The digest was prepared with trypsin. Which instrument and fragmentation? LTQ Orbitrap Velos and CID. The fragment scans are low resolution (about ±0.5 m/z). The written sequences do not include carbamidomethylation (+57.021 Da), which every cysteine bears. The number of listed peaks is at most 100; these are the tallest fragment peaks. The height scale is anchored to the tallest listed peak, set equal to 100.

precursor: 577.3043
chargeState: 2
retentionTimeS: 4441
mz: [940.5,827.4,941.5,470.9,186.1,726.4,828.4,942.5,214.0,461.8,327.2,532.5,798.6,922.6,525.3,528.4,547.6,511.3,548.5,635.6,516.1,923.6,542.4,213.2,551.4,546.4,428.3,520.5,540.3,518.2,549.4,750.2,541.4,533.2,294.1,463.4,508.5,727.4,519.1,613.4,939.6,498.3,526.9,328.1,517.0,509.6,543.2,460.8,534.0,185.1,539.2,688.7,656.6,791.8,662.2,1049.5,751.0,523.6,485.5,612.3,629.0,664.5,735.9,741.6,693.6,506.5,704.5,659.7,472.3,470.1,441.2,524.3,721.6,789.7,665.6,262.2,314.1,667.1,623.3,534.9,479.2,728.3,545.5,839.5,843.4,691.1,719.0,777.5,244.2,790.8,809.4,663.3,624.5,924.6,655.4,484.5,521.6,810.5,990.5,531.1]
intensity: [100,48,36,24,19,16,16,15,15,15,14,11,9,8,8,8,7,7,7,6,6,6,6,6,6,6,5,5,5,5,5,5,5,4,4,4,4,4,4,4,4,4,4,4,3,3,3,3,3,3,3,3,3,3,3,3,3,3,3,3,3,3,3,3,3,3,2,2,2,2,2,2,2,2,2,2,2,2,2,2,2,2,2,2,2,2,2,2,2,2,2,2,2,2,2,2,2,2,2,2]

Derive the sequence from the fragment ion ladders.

For precursor m/z 577.3043 and charge 2+: neutral mass 1152.594 Da.

y ladder, read from the C-terminal end, beginning with water plus a proton (19.018):
y2 294.1: +275.1 = a gap that could be C(+57.02) + D, or F + K/Q, or K/Q + M(+15.99)
y3 441.2: +147.1 = F
y4 498.3: +57.1 = G
y5 612.3: +114.0 = N
y6 726.4: +114.1 = N
y7 827.4: +101.0 = T
y8 940.5: +113.1 = L/I
Intact peptide (MH+) less the final y ion: 213.1 = a gap that could be G + R, or N + V

b series, read from the N-terminus, starting from a proton (1.007):
b2 214.0: +213.0 = a gap that could be G + R, or N + V
b3 327.2: +113.2 = L/I
b4 428.3: +101.1 = T

Putting the steps together: [gap 213.0]LTNNGF[gap 275.1]. This is not a full sequence. L = Leu or Ile.

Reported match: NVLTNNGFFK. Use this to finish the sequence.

Gap 213.0 -> NV (213.111)
Gap 275.1 -> FK (275.163)
Peptide mass: 1152.593 Da (calculated).

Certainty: 99%
Peak identities: a2 186.1 | b2 214.0 | y2 294.1 | b3 327.2 | b4 428.3 | y3 441.2 | y8-H2O 2+ 461.8 | y8 2+ 470.9 | y4 498.3 | b5-H2O 524.3 | b5-NH3 525.3 | y5 612.3 | y6 726.4 | y6 M+1 727.4 | y7-H2O 809.4 | y7 827.4 | y7 M+1 828.4 | b8-NH3 843.4 | y8-H2O 922.6 | y8-H2O M+1 923.6 | y8 940.5 | y8 M+1 941.5 | b9-NH3 990.5